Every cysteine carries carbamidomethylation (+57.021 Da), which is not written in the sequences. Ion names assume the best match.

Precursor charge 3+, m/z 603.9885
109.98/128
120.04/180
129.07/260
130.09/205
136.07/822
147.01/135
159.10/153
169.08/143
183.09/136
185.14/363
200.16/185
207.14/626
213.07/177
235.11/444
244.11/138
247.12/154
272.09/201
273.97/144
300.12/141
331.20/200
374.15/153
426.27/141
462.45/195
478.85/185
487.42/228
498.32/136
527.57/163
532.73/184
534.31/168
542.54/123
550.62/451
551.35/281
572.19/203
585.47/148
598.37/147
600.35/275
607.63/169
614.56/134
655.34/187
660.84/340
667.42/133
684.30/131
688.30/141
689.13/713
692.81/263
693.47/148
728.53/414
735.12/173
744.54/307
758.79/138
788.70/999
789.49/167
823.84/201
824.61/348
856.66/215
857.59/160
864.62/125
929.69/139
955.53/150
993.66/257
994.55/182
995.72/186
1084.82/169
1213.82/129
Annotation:
374.15: y3
487.42: y4
600.35: y5
728.53: y6
856.66: y7
955.53: y8
1084.82: y9
1213.82: y10
607.63: y10^2
689.13: y11^2
788.70: y13^2
235.11: b2
207.14: a2
136.07: immonium Y
Top candidate: YAAQYEEVKQILAQR, 99%
Formula: C81H128N22O25; Explained intensity: 37%; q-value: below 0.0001; Protein match: Glutamate/leucine/phenylalanine/valine dehydrogenase family protein (TGME49_249390, S8EVN8); Stretches of unproven order: Y1-A2, A3-Q4, A13-R15

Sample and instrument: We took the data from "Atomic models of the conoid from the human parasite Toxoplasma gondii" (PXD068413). Biological source: Toxoplasma gondii. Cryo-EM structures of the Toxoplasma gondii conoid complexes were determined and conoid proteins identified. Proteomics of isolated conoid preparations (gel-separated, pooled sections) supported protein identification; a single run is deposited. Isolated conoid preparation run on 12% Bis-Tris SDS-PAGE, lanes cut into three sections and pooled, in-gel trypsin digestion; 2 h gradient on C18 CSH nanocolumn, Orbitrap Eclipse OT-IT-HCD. The protein sample was treated with trypsin for digestion. Mass spectrometer used: Orbitrap Eclipse. Low-resolution MS/MS; allow 0.5 m/z on fragment masses.